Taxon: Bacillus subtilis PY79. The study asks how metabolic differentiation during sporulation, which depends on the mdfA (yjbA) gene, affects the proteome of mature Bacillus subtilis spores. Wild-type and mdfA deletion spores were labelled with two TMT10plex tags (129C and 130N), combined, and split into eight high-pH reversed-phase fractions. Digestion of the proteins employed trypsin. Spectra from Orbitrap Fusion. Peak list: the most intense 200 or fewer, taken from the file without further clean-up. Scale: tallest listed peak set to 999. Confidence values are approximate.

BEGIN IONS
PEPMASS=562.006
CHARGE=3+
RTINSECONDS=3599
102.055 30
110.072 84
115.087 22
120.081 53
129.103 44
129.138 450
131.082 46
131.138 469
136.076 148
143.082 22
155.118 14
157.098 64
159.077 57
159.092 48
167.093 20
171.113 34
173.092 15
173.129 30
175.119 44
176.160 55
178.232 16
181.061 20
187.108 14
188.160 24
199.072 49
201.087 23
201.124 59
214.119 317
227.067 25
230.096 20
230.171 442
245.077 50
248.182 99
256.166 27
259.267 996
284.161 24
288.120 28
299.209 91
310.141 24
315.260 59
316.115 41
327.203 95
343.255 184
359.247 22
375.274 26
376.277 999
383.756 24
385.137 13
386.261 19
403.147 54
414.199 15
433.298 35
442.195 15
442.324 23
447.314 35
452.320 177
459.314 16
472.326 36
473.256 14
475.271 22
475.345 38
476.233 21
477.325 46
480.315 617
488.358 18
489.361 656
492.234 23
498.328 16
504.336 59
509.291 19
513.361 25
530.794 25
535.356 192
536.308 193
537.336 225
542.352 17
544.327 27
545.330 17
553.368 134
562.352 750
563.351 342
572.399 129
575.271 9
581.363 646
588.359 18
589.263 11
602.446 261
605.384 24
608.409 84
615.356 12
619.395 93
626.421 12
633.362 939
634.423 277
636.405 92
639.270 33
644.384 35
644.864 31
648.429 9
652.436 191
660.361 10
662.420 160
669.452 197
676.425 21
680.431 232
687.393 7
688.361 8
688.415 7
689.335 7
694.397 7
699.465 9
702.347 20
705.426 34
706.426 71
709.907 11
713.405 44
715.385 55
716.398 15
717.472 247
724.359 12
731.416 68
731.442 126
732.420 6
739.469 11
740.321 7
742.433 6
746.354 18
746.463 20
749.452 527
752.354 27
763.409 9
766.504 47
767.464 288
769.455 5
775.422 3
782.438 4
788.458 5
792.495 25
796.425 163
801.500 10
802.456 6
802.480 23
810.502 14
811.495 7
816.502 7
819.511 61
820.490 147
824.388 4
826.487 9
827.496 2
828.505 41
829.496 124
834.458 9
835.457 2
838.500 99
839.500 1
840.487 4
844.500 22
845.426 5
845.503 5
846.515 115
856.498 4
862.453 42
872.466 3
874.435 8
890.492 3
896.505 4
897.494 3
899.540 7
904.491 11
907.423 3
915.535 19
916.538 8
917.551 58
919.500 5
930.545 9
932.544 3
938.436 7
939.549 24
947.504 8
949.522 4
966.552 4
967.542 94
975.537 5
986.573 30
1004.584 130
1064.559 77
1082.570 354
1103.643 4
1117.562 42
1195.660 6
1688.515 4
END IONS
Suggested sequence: [+229.1629]-LHTVSAEDLLK[+229.1629] (confident)
Modifications: a TMT 6/10/11-plex tag on the N-terminus and a TMT 6/10/11-plex tag on K11; Elemental formula: C70[13C]8H132N16[15N]2O22; Monoisotopic mass: 1682.9973 Da; Bond coverage: 10 of 10; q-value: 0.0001; Protein: Para-nitrobenzyl esterase (pnbA, P37967); Protein's organism: Bacillus subtilis; Observed mass: 1682.996 Da; Residues the ladder does not order: none
Peak identities: imm E = 102.06; imm H = 110.07; reporter = 129.14; int. SA-CO = 131.08; reporter = 131.14; int. SA = 159.08; int. AE-CO = 173.09; int. TV-CO = 173.13; int. VS = 187.11; int. AE = 201.09; int. TV = 201.12; int. ED-H2O = 227.07; cleaved tag = 230.17; int. ED = 245.08; int. SAE = 288.12; a1 = 315.26; int. AED = 316.12; b1 = 343.26; y1 = 376.28; int. SAED = 403.15; a2 = 452.32; b7-H2O^2+ = 475.27; b2 = 480.32; y2 = 489.36; a3 = 553.37; b3 = 581.36; y3 = 602.45; a4 = 652.44; b4-H2O = 662.42; b4 = 680.43; y4-H2O = 699.47; y4 = 717.47; a5 = 739.47; b5-H2O = 749.45; b5 = 767.46; a6 = 810.50; b6-H2O = 820.49; y5-H2O = 828.51; y5-NH3 = 829.50; b6 = 838.50; b6 13C = 839.50; y5 = 846.52; y6-H2O = 899.54; y6 = 917.55; a7 = 939.55; b7 = 967.54; y7-H2O = 986.57; y7 = 1004.58; b8-H2O = 1064.56; b8 = 1082.57; b9 = 1195.66